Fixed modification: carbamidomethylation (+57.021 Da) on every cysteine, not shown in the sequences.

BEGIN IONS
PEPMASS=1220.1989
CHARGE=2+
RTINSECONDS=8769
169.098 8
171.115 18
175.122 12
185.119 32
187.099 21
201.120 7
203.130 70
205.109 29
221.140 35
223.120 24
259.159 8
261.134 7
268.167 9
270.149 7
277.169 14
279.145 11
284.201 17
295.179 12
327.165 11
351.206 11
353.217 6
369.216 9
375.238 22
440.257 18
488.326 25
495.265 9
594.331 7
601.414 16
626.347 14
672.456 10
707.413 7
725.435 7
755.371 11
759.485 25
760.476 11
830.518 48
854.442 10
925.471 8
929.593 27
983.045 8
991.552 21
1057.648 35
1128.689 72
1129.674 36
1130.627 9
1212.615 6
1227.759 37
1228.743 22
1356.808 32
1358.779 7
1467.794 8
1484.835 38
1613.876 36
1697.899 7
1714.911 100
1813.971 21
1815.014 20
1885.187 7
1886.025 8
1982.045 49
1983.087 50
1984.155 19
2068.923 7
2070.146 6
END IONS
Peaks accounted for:
175.122	y1+
375.238	y3+
488.326	y4+
601.414	y5+
672.456	y6+
759.485	y7+
830.518	y8+
929.593	y9+
1057.648	y10+
1128.689	y11+
1227.759	y12+
1356.808	y13+
1484.835	y14+
1613.876	y15+
1714.911	y16+
1813.971	y17+
991.552	y19++
171.115	b2+
284.201	b3+
626.347	b7+
725.435	b8+
1212.615	b12+
1467.794	y14-NH3+
1697.899	y16-NH3+
983.045	y19-NH3++
353.217	b4-H2O+
440.257	b5-H2O+
707.413	b8-H2O+
169.098	internal PA
268.167	internal PAV
369.216	internal PAVT
Potential peptides: {"AVLSSPAVTEQEVAQVASAILSLR": "99%"}
Modifications: none; Formula: C106H183N29O36; Calculated mass: 2438.3381 Da; Precursor error: +18.5 ppm; Bond coverage: 19 of 23; Taxon: Homo sapiens; Precursor neutral mass: 2438.383 Da

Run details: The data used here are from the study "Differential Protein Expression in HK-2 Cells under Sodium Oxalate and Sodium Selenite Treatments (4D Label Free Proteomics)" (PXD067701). Derived from Homo sapiens. Proteolysis was carried out with trypsin. The measurements used Q Exactive as the mass spectrometer and HCD for fragmentation.